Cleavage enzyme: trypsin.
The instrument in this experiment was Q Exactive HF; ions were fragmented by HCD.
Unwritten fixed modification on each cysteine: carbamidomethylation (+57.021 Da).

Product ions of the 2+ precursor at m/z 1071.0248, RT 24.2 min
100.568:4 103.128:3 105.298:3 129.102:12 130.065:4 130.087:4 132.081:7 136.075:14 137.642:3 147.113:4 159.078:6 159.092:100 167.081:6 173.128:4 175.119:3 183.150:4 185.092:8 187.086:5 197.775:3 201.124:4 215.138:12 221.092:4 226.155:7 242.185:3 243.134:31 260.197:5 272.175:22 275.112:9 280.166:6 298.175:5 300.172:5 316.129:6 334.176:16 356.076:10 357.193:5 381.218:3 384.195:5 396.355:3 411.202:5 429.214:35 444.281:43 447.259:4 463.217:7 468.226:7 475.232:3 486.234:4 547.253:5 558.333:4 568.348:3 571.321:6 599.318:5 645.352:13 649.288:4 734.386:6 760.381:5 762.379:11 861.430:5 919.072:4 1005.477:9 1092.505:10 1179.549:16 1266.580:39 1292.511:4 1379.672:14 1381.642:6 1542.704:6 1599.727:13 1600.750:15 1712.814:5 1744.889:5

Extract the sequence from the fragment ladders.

With a charge of 2+, the precursor at m/z 1071.0248 amounts to 2140.035 Da as a neutral molecule.

y series (read from the C-terminus; start 19.018, water plus a proton):
y1 147.113: +128.095 = K
y2 260.197: +113.084 = L/I
y4 444.281: +184.084 = a gap (could be P + S, in either order)
y5 558.333: +114.052 = N
y6 645.352: +87.019 = S
y7 760.381: +115.029 = D
y8 861.430: +101.049 = T
y10 1005.477: +144.047 = a gap (could be G + S, in either order)
y11 1092.505: +87.028 = S
y12 1179.549: +87.044 = S
y13 1266.580: +87.031 = S
y14 1379.672: +113.092 = L/I
Remainder from the last y ion to MH+: 761.37 = an unassigned stretch

Here is the b series, read from the N-terminus and starting from a proton (1.007):
b2 243.134: +242.127 = a gap (could be E + L/I, or K + N, in either order)
b3 429.214: +186.080 = W
b5 599.318: +170.104 = a gap (could be A + V, or G + L/I, in either order)
b6 762.379: +163.061 = Y
b(n) 1381.642: +619.263 = an unassigned stretch

Reading, N- to C-terminus: {242.127}W{170.104}YLSSS{144.047}TDSN{184.084}LK (unresolved stretches are given as masses). Read L as L or I.

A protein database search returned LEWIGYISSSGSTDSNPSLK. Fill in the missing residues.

242.127: LE, 242.127 by calculation
170.104: IG, 170.106 by calculation
144.047: GS, 144.053 by calculation
184.084: PS, 184.085 by calculation
The peptide's calculated mass is 2140.032 Da.

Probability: 99%
Peak identities:
- 129.102: y1-H2O
- 130.087: y1-NH3
- 136.075: imm(Y)
- 147.113: y1
- 159.092: imm(W)
- 167.081: internal-PS-H2O
- 173.128: internal-IS-CO
- 185.092: internal-PS
- 201.124: internal-IS
- 215.138: a2
- 221.092: internal-GY
- 242.185: y2-H2O
- 243.134: b2
- 260.197: y2
- 272.175: internal-WI-CO
- 280.166: internal-PSL-H2O
- 298.175: internal-PSL
- 300.172: internal-WI
- 316.129: internal-EW
- 334.176: internal-IGY
- 357.193: internal-WIG
- 411.202: b3-H2O
- 429.214: b3
- 444.281: y4
- 447.259: internal-IGYI
- 486.234: internal-EWIG
- 558.333: y5
- 571.321: a5
- 599.318: b5
- 645.352: y6
- 734.386: a6
- 760.381: y7
- 762.379: b6
- 861.430: y8
- 1005.477: y10
- 1092.505: y11
- 1179.549: y12
- 1266.580: y13
- 1379.672: y14
- 1381.642: b13
- 1542.704: y15
- 1599.727: y16
- 1712.814: y17